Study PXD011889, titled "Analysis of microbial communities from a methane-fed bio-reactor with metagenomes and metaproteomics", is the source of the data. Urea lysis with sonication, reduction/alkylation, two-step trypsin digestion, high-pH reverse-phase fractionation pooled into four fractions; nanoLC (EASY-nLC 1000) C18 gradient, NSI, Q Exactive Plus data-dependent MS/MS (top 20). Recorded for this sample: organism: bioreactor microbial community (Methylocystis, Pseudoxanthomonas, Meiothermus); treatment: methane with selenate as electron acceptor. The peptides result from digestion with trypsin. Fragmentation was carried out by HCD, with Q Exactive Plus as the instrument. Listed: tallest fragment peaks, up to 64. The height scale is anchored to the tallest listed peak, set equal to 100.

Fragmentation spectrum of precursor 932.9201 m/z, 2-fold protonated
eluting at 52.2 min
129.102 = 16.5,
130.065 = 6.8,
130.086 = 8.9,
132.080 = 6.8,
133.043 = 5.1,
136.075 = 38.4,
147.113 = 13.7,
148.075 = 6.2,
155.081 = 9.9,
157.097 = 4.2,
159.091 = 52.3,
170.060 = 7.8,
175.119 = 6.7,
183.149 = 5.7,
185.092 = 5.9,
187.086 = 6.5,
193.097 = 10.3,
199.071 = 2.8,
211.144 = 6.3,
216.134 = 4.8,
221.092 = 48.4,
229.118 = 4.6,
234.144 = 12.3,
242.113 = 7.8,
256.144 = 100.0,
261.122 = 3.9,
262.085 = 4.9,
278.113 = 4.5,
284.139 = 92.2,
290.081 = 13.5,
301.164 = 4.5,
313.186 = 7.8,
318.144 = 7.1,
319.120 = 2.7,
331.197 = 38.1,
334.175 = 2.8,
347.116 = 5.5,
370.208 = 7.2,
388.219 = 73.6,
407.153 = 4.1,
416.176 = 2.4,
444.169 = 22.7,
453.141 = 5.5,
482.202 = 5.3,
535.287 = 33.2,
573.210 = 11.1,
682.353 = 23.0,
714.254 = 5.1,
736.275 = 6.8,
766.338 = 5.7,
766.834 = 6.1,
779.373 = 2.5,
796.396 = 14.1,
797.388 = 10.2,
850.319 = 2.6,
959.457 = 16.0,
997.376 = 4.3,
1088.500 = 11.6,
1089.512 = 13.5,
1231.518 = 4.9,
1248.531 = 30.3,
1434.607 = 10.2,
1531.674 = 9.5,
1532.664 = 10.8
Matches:
- YGIPWC[Carbamidomethyl]EYNFFGPSK (99%)
Chemical formula: C90H117N19O23S
Monoisotopic mass: 1863.8290 Da
Share of listed intensity explained: 89%
Bond coverage: 13 of 14
Fragment assignments:
129.10,y1-H2O
130.09,y1-NH3
133.04,imm C(cam)
136.08,imm Y
147.11,y1
155.08,internal GP
157.10,internal PS-CO
159.09,imm W
183.15,internal IP-CO
185.09,internal PS
193.10,a2
211.14,internal IP
216.13,y2-H2O
221.09,b2
234.14,y2
242.11,internal GPS
256.14,internal PW-CO
262.09,internal C[Carbamidomethyl]E-CO
278.11,internal YN
284.14,internal PW
290.08,internal C[Carbamidomethyl]E
313.19,y3-H2O
319.12,internal WC[Carbamidomethyl]-CO
331.20,y3
334.18,b3
347.12,internal WC[Carbamidomethyl]
370.21,y4-H2O
388.22,y4
407.15,internal EYN
444.17,internal PWC[Carbamidomethyl]
453.14,internal C[Carbamidomethyl]EY
535.29,y5
573.21,internal PWC[Carbamidomethyl]E
682.35,y6
736.28,internal PWC[Carbamidomethyl]EY
766.34,y12(2+)
766.83,y12(2+) M+1
779.37,y7-NH3
796.40,y7
850.32,internal PWC[Carbamidomethyl]EYN
959.46,y8
1088.50,y9
1089.51,y9 M+1
1231.52,y10-NH3
1248.53,y10
1434.61,y11
1531.67,y12